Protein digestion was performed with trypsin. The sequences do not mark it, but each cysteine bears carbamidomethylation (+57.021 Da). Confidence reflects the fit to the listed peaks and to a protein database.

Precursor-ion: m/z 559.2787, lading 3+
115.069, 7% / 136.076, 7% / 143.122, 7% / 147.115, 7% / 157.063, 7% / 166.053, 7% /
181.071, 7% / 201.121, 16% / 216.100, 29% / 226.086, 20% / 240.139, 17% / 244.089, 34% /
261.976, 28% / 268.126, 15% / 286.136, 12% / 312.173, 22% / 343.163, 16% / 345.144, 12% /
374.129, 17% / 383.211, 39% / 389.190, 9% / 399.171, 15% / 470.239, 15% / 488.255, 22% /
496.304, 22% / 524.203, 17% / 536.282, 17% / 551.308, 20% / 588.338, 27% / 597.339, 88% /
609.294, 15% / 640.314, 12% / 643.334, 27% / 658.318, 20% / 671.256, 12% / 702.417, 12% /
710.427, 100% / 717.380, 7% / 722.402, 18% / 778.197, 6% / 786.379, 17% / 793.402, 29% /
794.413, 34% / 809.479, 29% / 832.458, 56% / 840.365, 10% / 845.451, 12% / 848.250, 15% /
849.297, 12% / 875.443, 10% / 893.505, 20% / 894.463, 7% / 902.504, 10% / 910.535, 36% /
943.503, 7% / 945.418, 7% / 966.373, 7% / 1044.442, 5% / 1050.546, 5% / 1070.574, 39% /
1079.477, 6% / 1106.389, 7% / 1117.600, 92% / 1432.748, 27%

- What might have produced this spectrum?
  {"NEFSQCTVITIAHR": "high, 99%"}

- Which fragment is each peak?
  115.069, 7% ? / 136.076, 7% ? / 143.122, 7% ? / 147.115, 7% ? / 157.063, 7% ? / 166.053, 7% ? /
181.071, 7% ? / 201.121, 16% internal TV / 216.100, 29% a2 / 226.086, 20% b2-H2O / 240.139, 17% y4-NH3++ / 244.089, 34% b2 /
261.976, 28% ? / 268.126, 15% ? / 286.136, 12% ? / 312.173, 22% y2 / 343.163, 16% ? / 345.144, 12% ? /
374.129, 17% b3-NH3 / 383.211, 39% y3 / 389.190, 9% ? / 399.171, 15% ? / 470.239, 15% ? / 488.255, 22% ? /
496.304, 22% y4 / 524.203, 17% ? / 536.282, 17% ? / 551.308, 20% ? / 588.338, 27% ? / 597.339, 88% y5 /
609.294, 15% ? / 640.314, 12% ? / 643.334, 27% y11++ / 658.318, 20% ? / 671.256, 12% ? / 702.417, 12% ? /
710.427, 100% y6 / 717.380, 7% ? / 722.402, 18% ? / 778.197, 6% ? / 786.379, 17% ? / 793.402, 29% ? /
794.413, 34% ? / 809.479, 29% y7 / 832.458, 56% ? / 840.365, 10% ? / 845.451, 12% ? / 848.250, 15% ? /
849.297, 12% ? / 875.443, 10% ? / 893.505, 20% y8-NH3 / 894.463, 7% ? / 902.504, 10% ? / 910.535, 36% y8 /
943.503, 7% ? / 945.418, 7% ? / 966.373, 7% ? / 1044.442, 5% ? / 1050.546, 5% ? / 1070.574, 39% y9 /
1079.477, 6% b9 / 1106.389, 7% ? / 1117.600, 92% ? / 1432.748, 27% y12

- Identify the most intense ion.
  mz=710.427; ion=y6; description=the last 6 residues (ITIAHR), charge 1+